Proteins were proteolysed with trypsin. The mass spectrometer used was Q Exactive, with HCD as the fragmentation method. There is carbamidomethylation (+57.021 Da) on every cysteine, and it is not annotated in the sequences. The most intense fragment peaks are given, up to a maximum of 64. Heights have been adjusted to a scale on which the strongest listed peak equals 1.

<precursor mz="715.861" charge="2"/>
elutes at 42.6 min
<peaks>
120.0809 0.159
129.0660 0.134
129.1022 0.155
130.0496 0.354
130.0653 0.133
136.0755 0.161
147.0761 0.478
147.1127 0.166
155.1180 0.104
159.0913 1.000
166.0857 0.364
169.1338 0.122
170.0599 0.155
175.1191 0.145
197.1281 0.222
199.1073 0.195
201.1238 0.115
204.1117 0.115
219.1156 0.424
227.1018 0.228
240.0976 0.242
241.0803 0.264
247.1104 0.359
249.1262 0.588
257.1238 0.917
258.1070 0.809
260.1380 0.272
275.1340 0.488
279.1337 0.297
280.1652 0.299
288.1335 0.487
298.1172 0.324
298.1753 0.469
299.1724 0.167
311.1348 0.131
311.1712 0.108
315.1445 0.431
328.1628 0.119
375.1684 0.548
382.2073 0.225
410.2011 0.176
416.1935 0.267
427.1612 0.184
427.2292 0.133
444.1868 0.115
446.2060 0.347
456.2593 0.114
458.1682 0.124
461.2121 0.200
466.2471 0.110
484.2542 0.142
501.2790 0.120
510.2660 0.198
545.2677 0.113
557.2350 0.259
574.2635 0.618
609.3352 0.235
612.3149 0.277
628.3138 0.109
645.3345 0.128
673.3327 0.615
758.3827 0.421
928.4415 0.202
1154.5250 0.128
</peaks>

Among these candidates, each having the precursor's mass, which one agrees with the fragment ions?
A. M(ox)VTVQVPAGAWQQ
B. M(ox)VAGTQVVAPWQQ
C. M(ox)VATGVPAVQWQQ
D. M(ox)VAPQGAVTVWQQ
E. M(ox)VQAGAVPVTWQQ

Answer E: M(ox)VQAGAVPVTWQQ. For the b and y ions, the match counts are 4 for A, 5 for B, 4 for C, 4 for D and 9 for E.

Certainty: 99%
Assigned peaks: 129.0660 y1-H2O, 130.0496 y1-NH3, 147.0761 y1, 159.0913 immonium W, 219.1156 a2, 247.1104 b2, 257.1238 y2-H2O, 258.1070 y2-NH3, 275.1340 y2, 280.1652 int PVT-H2O, 298.1753 int PVT, 299.1724 int VQA, 311.1712 b3-CH4SO, 328.1628 int QAGA, 375.1684 b3, 382.2073 b4-CH4SO, 416.1935 int TWQ, 444.1868 y3-NH3, 446.2060 b4, 461.2121 y3, 484.2542 int PVTW, 510.2660 b6-CH4SO, 557.2350 b6-NH3, 574.2635 b6, 609.3352 b7-CH4SO, 612.3149 int PVTWQ, 645.3345 a7, 673.3327 b7, 758.3827 y6